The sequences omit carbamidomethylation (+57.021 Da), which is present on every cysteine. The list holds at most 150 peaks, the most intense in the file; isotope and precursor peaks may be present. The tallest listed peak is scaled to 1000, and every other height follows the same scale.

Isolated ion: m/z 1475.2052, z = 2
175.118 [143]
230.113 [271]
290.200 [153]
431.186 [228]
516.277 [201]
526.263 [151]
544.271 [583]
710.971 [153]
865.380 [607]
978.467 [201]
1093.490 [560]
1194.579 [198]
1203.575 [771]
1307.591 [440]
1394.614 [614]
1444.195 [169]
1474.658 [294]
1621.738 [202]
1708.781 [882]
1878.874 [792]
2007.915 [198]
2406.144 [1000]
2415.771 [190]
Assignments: 175.118 (y1), 230.113 (b2), 431.186 (b4), 516.277 (a5), 526.263 (b5-H2O), 544.271 (b5), 865.380 (y7), 978.467 (y8), 1093.490 (y9), 1194.579 (y22-H2O++), 1203.575 (y22++), 1307.591 (y11), 1394.614 (y12), 1621.738 (y14), 1708.781 (y15), 1878.874 (y17), 2007.915 (y18), 2406.144 (y22)
Shortlist:
1. TQSNLPTSLEGLSNLSDVDLSCNDLTR, 99%
Modifications: only the fixed ones
Chemical formula: C120H201N35O49S
Theoretical neutral mass: 2948.4033 Da
Mass error: -2.5 ppm
Intensity explained: 89%
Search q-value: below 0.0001
From protein: Protein flightless-1 homolog (Flii, Q9JJ28)
Residues: 211-237

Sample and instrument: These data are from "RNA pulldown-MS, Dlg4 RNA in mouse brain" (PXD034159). The analysed material came from Mus musculus. The peptides come from proteins digested with trypsin. Acquisition was done on Q Exactive HF.